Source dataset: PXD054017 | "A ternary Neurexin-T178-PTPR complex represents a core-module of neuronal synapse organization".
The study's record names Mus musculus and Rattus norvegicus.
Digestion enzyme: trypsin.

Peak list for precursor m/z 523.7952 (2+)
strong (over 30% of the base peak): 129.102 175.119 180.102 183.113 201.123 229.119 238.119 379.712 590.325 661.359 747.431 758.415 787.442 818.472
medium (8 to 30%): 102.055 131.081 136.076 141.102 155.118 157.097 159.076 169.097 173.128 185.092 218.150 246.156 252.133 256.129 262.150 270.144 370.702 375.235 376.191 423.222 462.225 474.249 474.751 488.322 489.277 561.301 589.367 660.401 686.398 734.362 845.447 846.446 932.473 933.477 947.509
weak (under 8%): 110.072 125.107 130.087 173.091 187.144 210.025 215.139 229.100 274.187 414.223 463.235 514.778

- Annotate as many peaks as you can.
  175.12: y1 +R, 274.19: y2 +V, 375.24: y3 +T, 488.32: y4 +L, 589.37: y5 +T, 660.40: y6 +A, 747.43: y7 +S, 818.47: y8 +A, 947.51: y9 +E, 229.12: b2 +VE, 201.12: a2, 102.06: Imm-E

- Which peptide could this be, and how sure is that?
  VEASATLTVR
ID confidence: almost certain
Looks chimeric with: LSSPATLNSR, 2+, precursor 523.28. Ions: 262.15: y2, 376.19: y3, 489.28: y4, 590.33: y5, 661.36: y6, 758.42: y7, 845.45: y8, 932.47: y9